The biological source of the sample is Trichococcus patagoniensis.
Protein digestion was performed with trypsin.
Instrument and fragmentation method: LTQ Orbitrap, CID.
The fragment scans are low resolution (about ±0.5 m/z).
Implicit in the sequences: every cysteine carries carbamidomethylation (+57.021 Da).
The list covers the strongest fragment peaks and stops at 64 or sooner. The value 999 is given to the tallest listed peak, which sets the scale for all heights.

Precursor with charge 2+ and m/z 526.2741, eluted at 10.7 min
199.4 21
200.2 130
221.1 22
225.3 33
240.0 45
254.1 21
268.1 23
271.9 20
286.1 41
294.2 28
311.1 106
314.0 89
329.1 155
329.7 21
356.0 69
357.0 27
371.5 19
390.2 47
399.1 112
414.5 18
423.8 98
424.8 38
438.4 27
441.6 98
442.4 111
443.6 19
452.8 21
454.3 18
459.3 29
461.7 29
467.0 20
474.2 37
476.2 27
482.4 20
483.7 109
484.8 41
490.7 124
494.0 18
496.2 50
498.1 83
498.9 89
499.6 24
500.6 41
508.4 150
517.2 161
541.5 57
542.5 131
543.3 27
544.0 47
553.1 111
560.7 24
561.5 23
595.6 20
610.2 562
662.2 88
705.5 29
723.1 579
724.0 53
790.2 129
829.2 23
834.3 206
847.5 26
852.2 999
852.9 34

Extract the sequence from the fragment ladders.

The neutral mass is 1050.534 Da for the 2+ precursor at m/z 526.2741.

y ions: C-terminus first, starting mass water plus a proton (19.018):
y 390.2: +371.2 = a gap of unknown composition
y 553.1: +162.9 = Y
y 610.2: +57.1 = G
y 723.1: +112.9 = L/I
y 852.2: +129.1 = E
The gap from the last y ion to the whole peptide (MH+) is 199.3, which corresponds to a mass that would fit A + K/Q

The b-ion series, read from the N-terminus, with a start of 1.007 (one proton):
b2 200.2: +199.2 = a mass that would fit A + K/Q
b3 329.1: +128.9 = E
b4 442.4: +113.3 = L/I
b6 662.2: +219.8 = a mass that would fit G + Y
b7 790.2: +128.0 = K/Q
b8 847.5: +57.3 = G
Final b -> MH+ less water: 186.0 = a mass that would fit W, or A + D, or E + G, or S + V

Partial sequence: [199.2]ELGY(K/Q)G[186.0]. L stands for leucine or isoleucine, which have the same mass.

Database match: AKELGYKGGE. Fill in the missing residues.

199.2 = AK (calculated 199.132)
186.0 = GE (calculated 186.064)
The peptide's calculated mass is 1050.535 Da.

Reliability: 99%
Assigned peaks:
200.2  b_2
311.1  b_3-H2O
329.1  b_3
390.2  y_4
442.4  b_4
490.7  y_9 2+
517.2  prec-H2O 2+
553.1  y_5
610.2  y_6
662.2  b_6
723.1  y_7
724.0  y_7 M+1
790.2  b_7
834.3  y_8-H2O
847.5  b_8
852.2  y_8